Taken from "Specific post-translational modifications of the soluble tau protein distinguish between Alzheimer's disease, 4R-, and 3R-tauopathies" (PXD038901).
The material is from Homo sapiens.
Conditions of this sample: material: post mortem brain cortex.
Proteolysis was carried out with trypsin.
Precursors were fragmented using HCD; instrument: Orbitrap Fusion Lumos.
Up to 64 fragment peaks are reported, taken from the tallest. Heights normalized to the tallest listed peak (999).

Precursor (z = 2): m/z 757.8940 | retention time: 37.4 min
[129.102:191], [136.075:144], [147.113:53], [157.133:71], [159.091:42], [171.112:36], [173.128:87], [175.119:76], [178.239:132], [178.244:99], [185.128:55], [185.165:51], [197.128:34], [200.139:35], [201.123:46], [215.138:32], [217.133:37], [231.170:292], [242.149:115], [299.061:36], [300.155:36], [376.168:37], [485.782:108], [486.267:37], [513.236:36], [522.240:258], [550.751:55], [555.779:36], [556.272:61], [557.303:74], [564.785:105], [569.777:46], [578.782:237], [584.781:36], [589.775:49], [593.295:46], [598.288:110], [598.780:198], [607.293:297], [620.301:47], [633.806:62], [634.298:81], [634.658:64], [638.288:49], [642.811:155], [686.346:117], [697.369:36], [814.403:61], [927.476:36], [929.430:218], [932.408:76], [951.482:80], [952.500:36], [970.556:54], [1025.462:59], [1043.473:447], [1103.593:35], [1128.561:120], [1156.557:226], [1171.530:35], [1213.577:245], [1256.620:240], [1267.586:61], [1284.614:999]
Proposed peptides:
1. SLERAEAGDNLGALV, 0.99
Matched intensity: 71%; Backbone bonds with an ion: 10 of 14; Protein's organism: Homo sapiens; Precursor neutral mass: 1513.773 Da; Cleavage: one end was not made by the enzyme
Annotated peaks: y2 at 231.17; b2 at 201.12; b4 at 486.27; b5 at 557.30; b6 at 686.35; b8 at 814.40; b9 at 929.43; b10 at 1043.47; b10++ at 522.24; b11 at 1156.56; b11++ at 578.78; b12 at 1213.58; b12++ at 607.29; b13 at 1284.61; b13++ at 642.81; b10-H2O at 1025.46; b10-H2O++ at 513.24; b11-H2O++ at 569.78; b12-H2O++ at 598.29; b12-NH3++ at 598.78; b13-NH3 at 1267.59; b13-H2O++ at 633.81; b13-NH3++ at 634.30; a2 at 173.13; a11 at 1128.56; a13 at 1256.62; int AL-CO at 157.13; int LG at 171.11; int AL at 185.13; int LGA at 242.15